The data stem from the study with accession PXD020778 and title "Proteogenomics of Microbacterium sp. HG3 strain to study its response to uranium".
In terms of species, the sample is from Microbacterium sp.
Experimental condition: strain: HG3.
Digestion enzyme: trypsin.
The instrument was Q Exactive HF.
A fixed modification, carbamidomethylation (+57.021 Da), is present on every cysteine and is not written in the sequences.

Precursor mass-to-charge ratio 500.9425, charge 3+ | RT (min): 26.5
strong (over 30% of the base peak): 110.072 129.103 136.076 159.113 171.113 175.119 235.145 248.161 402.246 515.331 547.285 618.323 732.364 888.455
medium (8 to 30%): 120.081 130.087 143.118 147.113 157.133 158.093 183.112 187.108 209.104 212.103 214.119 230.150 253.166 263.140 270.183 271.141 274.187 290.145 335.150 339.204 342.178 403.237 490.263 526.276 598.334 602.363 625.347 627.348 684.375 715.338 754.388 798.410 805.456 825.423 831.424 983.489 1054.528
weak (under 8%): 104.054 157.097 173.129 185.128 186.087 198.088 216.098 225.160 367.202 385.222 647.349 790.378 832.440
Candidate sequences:
  LRELDGNTSIQVR | 80%
  LRELDGNTSLQVR | 15%
Measured neutral mass: 1499.806 Da
Explained peaks (top candidate): y_1-NH3 at 158.09 | y_1 at 175.12 | b_2-NH3 at 253.17 | y_2 at 274.19 | y_3-NH3 at 385.22 | y_3 at 402.25 | y_4 at 515.33 | y_5 at 602.36 | b_5 at 627.35 | b_6 at 684.38 | b_7 at 798.41